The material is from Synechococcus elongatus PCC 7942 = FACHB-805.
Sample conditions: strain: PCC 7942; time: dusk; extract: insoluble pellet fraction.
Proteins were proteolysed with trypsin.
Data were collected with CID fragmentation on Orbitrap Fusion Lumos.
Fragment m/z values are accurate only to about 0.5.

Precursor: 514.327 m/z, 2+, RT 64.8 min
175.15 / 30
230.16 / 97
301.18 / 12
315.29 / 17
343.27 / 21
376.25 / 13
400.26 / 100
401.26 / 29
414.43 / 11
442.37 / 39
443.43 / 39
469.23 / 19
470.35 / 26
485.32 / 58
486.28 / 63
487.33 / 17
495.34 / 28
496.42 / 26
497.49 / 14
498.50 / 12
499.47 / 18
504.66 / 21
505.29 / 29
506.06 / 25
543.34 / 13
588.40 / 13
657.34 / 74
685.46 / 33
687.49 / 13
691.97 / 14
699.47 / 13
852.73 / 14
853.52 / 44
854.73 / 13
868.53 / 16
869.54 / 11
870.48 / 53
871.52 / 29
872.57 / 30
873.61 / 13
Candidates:
1) (+229.16)-ISLNPVR (fairly confident, 90%)
Elemental formula: C43[13C]4H83N12[15N]O12
Calculated monoisotopic mass: 1026.6389 Da
Bonds covered: 4 of 6
Precursor neutral mass: 1026.639 Da
Order taken from the database: S2-L3, P5-V6
Peaks accounted for:
mz,ion
175.15,y1
315.29,a1
343.27,b1
485.32,y4
505.29,precursor-H2O^2
543.34,b3
657.34,b4
685.46,y6
853.52,b6